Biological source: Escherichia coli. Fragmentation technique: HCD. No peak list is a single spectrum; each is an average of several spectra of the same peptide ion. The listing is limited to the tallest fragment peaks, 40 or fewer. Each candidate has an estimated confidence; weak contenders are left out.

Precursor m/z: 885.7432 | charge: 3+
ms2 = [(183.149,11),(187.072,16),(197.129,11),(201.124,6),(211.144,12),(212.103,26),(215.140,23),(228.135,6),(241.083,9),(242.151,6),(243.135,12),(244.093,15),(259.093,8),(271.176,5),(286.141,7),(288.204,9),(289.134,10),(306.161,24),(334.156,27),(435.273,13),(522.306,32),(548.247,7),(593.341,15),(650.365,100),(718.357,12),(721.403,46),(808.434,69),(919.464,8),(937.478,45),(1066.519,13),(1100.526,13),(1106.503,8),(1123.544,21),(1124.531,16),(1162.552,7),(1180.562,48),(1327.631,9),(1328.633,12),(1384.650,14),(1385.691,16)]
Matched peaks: 288.204 is y2+ +LR, 435.273 is y3+ +F, 522.306 is y4+ +S, 593.341 is y5+ +A, 650.365 is y6+ +G, 721.403 is y7+ +A, 808.434 is y8+ +S, 937.478 is y9+ +E, 1066.519 is y10+ +E, 1123.544 is y11+ +G, 1180.562 is y12+ +G, 1327.631 is y13+ +F, 1384.650 is y14+ +G, 334.156 is b2+ +WF, 548.247 is b4+ +VD, 718.357 is b6+ +GL, 271.176 is y2-NH3+, 919.464 is y9-H2O+, 1162.552 is y12-H2O+, 1106.503 is b10-H2O+, 306.161 is a2+, 187.072 is internal GE, 241.083 is internal EE-H2O, 244.093 is internal GGE, 259.093 is internal EE, 286.141 is internal DGL, 1124.531 is y11+ isotope, 1328.633 is y13+ isotope
First choice: WFVDGLFDGSFGFGGEESAGASFLR, confident
Calculated monoisotopic mass: 2654.2078 Da | Protein match: Phosphoglucomutase (pgm, P36938) | Taxon: Escherichia coli